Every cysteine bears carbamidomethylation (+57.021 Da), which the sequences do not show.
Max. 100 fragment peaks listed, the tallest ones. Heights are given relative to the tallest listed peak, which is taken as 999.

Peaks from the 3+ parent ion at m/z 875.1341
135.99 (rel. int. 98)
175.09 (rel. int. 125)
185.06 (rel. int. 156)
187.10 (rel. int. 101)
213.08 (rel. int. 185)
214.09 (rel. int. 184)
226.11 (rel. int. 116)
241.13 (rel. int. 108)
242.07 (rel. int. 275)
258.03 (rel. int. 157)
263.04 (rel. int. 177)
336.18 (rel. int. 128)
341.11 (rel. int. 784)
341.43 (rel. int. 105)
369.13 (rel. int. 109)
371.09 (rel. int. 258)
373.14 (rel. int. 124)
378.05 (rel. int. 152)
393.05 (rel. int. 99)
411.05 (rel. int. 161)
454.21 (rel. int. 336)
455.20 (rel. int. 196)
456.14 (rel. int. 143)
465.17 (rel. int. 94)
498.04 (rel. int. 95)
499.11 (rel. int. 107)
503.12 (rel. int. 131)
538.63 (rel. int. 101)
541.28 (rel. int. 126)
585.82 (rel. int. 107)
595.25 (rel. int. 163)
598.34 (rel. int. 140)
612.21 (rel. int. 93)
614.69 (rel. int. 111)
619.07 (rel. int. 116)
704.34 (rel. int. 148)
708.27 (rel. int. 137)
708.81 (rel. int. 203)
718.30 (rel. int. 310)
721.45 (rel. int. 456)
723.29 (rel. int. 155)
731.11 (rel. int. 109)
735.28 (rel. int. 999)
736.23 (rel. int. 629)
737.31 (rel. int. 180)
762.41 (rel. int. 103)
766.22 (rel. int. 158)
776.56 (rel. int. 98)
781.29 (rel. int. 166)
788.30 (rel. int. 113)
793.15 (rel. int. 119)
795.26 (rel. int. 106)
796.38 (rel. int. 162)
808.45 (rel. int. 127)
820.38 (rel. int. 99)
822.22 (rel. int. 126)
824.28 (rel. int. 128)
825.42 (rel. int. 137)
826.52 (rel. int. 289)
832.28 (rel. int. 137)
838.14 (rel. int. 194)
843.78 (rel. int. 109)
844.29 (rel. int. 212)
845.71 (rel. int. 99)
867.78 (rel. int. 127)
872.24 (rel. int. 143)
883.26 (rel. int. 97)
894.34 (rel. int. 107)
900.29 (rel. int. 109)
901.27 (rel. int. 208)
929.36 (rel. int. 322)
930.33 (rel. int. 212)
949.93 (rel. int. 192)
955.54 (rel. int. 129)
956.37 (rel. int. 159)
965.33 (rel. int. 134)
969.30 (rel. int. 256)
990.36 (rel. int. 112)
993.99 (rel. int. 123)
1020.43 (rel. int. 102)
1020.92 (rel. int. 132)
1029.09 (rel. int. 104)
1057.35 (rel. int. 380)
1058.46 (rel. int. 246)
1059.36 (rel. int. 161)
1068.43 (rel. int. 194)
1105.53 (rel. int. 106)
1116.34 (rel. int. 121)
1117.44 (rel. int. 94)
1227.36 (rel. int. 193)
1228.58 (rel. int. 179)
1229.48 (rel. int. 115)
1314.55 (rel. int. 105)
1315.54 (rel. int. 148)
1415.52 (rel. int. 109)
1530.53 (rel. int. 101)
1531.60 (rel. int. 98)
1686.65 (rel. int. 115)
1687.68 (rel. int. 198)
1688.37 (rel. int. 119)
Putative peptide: LVQILQEIGVDTSGIQGHPYAQTR, 0.99
Modified residues: none; Calculated mass: 2622.3766 Da; Share of listed intensity explained: 34%; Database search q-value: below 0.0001; Residues the ladder does not order: L1-V2, Q6-E7, G9-D11, S13-G14, Y20-T23
Peak identities: imm. Y (135.99), y1 (175.09), a2 (185.06), b2 (213.08), y2-H2O (258.03), b3 (341.11), b4 (454.21), y8++ (465.17), y10++ (585.82), y13++ (708.81), b14-H2O++ or y6-NH3 (718.30), y6 (735.28), a7 (796.38), y16++ (844.29), y7 (872.24), y17++ (900.29), y8 (929.36), y8 isotope (930.33), b19++ (993.99), y19++ (1029.09), y9 (1057.35), y9 isotope (1058.46), y12 (1314.55), y13 (1415.52), y16 (1686.65)

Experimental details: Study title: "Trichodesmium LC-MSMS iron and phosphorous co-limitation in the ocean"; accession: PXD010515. Biological source: Trichodesmium erythraeum IMS101. Conditions of this sample: strain: IMS101. Digestion: trypsin. The instrument used was Orbitrap Fusion. Fragment m/z values are accurate only to about 0.5.